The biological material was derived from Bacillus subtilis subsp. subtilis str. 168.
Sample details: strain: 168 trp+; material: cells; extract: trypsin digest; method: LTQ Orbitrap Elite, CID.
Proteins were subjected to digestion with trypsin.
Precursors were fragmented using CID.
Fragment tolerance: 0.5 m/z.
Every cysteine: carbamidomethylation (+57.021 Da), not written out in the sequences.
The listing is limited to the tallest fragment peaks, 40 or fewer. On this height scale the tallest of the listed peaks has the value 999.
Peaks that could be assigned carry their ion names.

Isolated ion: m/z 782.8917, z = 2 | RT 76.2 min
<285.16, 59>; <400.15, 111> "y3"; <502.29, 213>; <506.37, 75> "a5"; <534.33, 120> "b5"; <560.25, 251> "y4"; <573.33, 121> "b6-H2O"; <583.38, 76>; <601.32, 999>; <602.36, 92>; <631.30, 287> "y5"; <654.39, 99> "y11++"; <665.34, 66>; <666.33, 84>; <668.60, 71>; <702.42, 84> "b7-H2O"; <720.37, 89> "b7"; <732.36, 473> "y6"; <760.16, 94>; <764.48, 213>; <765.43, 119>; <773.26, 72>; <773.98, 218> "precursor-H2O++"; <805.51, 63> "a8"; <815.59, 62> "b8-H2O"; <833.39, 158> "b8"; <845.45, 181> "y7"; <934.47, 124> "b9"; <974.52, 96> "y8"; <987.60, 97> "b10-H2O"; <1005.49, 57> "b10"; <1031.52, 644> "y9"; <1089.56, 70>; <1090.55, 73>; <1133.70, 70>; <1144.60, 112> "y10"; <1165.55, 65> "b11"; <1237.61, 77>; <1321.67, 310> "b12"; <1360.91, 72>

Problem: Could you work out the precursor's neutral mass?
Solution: 1563.769 Da, i.e. (m/z − 1.00728) × 2.

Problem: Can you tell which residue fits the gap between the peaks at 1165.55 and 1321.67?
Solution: The gap equals 156.12 and corresponds to arginine (R), which has a residue mass of 156.10.

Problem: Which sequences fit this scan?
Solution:
  TGVYIGEITACRPQ | high, 99%

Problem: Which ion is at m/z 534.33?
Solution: m/z 534.33: b5, the first 5 residues (TGVYI), charge 1+.

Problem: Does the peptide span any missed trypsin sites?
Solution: Count: 0.